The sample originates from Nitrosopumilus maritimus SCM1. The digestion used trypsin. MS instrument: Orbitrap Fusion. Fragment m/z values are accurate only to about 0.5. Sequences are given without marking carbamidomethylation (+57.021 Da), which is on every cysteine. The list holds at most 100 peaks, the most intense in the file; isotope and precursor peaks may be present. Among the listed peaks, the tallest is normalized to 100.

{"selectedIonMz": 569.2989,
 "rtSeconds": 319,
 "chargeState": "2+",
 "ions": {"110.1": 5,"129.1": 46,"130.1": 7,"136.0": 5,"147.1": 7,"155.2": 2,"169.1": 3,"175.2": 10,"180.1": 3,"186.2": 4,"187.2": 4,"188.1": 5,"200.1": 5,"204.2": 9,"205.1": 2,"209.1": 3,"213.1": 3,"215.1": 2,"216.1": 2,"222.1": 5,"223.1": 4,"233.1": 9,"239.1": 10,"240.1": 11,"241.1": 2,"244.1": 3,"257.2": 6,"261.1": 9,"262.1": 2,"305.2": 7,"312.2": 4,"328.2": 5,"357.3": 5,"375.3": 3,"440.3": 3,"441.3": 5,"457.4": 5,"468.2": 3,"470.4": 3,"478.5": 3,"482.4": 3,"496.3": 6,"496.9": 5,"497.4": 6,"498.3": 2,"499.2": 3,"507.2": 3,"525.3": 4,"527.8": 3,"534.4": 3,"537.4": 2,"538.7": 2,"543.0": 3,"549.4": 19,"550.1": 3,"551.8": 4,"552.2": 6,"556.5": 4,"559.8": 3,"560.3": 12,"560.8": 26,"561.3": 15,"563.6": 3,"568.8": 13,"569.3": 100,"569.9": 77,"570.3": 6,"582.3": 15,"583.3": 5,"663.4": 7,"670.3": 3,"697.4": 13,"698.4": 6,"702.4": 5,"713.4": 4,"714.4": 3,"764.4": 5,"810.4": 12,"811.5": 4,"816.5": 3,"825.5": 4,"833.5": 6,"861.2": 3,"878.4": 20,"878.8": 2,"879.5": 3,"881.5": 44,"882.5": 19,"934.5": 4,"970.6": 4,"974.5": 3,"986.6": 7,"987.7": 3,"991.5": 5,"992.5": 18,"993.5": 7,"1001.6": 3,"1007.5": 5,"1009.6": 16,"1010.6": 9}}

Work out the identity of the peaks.
y1-H2O+ at 129.1, imm(Y) at 136.0, y1+ at 147.1, y2-H2O+ at 186.2, y2-NH3+ at 187.2, y2+ at 204.2, b2-H2O+ at 239.1, b2-NH3+ at 240.1, b2+ at 257.2, y3+ at 305.2, b3+ at 328.2, y4+ at 468.2, y5-H2O+ at 507.2, y5+ at 525.3, b5+ at 556.5, parent-H2O++ at 560.3, y6+ at 582.3, y6+ isotope at 583.3, b7+ at 670.3, y7+ at 697.4, y7+ isotope at 698.4, y8+ at 810.4, y8+ isotope at 811.5, b8-NH3+ at 816.5, b8+ at 833.5, y9+ at 881.5, y9+ isotope at 882.5, b9+ at 934.5, b10-NH3+ at 974.5, b10+ at 991.5, y10-NH3+ at 992.5, y10-NH3+ isotope at 993.5, y10+ at 1009.6, y10+ isotope at 1010.6

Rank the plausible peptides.
- KQAIDGGYTGK 0.99

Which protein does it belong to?
Putative [LysW]-aminoadipate/[LysW]-glutamate kinase (lysZ, A9A1K7), residues 125 to 135.

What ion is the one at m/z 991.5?
m/z 991.5: b10+, the first 10 residues (KQAIDGGYTG), charge 1+.